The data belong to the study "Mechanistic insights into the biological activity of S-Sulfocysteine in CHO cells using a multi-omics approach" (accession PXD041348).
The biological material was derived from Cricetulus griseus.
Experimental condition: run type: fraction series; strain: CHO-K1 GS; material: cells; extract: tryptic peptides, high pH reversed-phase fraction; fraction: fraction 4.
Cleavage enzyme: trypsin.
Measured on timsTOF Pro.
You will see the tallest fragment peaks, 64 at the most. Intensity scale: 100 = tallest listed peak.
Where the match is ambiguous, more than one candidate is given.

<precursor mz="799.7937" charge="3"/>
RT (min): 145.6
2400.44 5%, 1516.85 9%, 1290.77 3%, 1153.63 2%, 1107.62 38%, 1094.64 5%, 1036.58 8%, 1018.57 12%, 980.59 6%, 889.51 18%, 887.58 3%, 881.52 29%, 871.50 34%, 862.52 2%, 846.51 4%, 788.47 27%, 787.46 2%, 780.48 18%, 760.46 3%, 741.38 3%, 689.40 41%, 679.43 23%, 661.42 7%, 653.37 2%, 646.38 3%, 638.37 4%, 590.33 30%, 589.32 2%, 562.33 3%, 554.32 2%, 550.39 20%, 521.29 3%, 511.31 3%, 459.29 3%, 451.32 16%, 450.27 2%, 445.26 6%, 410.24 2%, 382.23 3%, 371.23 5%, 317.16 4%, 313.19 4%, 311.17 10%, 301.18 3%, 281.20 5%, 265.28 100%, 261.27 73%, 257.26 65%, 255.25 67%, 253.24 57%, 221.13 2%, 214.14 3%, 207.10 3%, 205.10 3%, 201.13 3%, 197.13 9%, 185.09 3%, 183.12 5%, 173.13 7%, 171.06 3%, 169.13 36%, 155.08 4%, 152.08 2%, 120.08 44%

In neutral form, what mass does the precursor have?
From (m/z − 1.00728) × 3 we get 2396.359 Da.

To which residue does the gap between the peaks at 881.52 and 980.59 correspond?
The match is valine (V): gap 99.07, residue mass 99.07.

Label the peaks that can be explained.
451.32 = y1 +K(tmtpro); 550.39 = y2 +V; 679.43 = y3 +E; 780.48 = y4 +T; 881.52 = y5 +T; 980.59 = y6 +V; 1094.64 = y7 +N; 459.29 = b2 +(tmtpro)-PG; 590.33 = b3 +M; 689.40 = b4 +V; 788.47 = b5 +V; 889.51 = b6 +T; 1036.58 = b7 +F; 1107.62 = b8 +A; 1516.85 = b12; 661.42 = y3-18; 382.23 = y4-17^2+; 871.50 = b6-18; 1018.57 = b7-18; 562.33 = a3; 197.13 = internal-PV; 311.17 = internal-PVN; 410.24 = internal-PVNV; 120.08 = Imm-F

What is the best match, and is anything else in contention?
(tmtpro)-PGMVVTFAPVNVTTEVK(tmtpro) - 0.99

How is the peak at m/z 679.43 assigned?
The signal at m/z 679.43 corresponds to y3, namely the last 3 residues (EVK), charge 1+.